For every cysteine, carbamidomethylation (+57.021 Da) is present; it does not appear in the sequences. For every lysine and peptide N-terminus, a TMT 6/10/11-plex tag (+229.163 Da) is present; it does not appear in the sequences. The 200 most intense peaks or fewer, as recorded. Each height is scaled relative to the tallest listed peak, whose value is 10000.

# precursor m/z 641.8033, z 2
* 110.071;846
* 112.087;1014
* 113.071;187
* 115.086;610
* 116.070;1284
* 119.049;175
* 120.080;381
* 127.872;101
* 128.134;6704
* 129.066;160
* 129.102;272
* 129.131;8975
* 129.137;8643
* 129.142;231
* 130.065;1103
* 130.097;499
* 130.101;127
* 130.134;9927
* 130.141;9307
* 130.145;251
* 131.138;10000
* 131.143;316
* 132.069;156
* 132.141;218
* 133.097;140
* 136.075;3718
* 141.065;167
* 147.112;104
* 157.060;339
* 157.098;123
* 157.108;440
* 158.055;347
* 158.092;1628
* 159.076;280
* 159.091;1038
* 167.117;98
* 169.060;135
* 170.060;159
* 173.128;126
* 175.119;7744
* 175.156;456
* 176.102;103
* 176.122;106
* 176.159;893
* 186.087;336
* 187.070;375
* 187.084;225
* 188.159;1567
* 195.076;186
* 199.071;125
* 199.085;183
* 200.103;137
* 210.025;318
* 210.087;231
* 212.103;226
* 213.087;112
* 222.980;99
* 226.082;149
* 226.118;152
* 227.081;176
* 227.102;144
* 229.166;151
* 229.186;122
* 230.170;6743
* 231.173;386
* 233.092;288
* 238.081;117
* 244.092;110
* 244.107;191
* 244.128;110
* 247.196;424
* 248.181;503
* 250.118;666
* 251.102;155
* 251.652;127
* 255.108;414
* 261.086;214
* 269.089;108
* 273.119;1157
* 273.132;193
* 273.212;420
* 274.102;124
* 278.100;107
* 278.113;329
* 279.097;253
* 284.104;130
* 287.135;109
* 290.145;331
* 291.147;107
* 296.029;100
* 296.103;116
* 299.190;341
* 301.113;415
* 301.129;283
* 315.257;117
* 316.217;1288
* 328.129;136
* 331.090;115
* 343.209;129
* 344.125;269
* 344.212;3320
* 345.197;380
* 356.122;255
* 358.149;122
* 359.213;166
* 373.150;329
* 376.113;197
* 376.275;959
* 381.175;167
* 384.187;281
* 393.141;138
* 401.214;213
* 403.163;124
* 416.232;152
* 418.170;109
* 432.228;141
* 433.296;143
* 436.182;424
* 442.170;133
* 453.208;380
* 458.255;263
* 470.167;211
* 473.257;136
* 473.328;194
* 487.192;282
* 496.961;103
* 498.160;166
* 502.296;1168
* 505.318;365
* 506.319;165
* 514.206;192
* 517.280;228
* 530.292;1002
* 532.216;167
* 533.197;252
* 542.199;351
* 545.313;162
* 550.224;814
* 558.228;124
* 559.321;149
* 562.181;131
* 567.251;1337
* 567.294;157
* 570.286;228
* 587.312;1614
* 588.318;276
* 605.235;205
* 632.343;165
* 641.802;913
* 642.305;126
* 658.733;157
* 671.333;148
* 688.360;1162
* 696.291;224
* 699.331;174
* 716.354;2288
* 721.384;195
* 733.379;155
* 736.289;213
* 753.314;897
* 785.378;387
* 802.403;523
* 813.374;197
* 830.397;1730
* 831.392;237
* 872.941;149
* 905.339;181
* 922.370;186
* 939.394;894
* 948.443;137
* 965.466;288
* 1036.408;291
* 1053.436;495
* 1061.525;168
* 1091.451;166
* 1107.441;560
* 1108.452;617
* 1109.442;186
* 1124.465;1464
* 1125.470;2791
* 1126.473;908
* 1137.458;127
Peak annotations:
  175.119 y1 +R
  290.145 y2 +D
  453.208 y3 +Y
  567.251 y4 +N
  696.291 y5 +E
  753.314 y6 +G
  939.394 y7 +W
  344.212 b1 +N
  530.292 b2 +W
  587.312 b3 +G
  716.354 b4 +E
  830.397 b5 +N
  157.108 y1-H2O
  158.092 y1-NH3
  273.119 y2-NH3
  436.182 y3-NH3
  550.224 y4-NH3
  736.289 y6-NH3
  922.370 y7-NH3
  570.286 b3-NH3
  699.331 b4-NH3
  813.374 b5-NH3
  1091.451 b7-NH3
  316.217 a1
  502.296 a2
  559.321 a3
  688.360 a4
  802.403 a5
  641.802 parent++
  159.076 int GE-CO
  169.060 int GE-H2O
  187.070 int GE
  226.082 int EN-H2O
  244.092 int EN
  244.107 int WG
  250.118 int NY-CO
  251.102 int YD-CO
  278.113 int NY
  279.097 int YD
  301.113 int GEN
  373.150 int WGE
  393.141 int NYD
  487.192 int WGEN
  112.087 imm(R-NH3)
  136.075 imm(Y)
  159.091 imm(W)
  230.170 tag ion
  128.134 reporter
  129.131 reporter
  129.137 reporter
  129.142 reporter
  130.134 reporter
  130.141 reporter
  130.145 reporter
  131.138 reporter
  131.143 reporter
  132.141 reporter iso1
  176.122 y1 iso1
  231.173 tag ion iso1
  291.147 y2 iso1
  588.318 b3 iso1
  642.305 parent++ iso1
Ranked matches: {"NWGENYDR": "99%"}
Chemical formula: C53[13C]4H80N15[15N]O18
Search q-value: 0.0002
Precursor neutral mass: 1281.592 Da

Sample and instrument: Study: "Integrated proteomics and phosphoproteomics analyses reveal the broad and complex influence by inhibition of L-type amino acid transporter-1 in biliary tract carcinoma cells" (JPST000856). This sample is of Homo sapiens origin. Four biliary tract cancer cell lines were treated with the LAT1-specific inhibitor JPH203 to examine changes in protein expression and phosphorylation signalling. Treated and control samples of each cell line were labelled with tandem mass tags and analysed as whole proteome and as IMAC-enriched phosphoproteome, each labelled set split into several fractions. Conditions of this sample: strain: KKU-100; material: biliary tract cancer cells; extract: whole proteome. For digestion, trypsin was used. The peptides were measured on Q Exactive.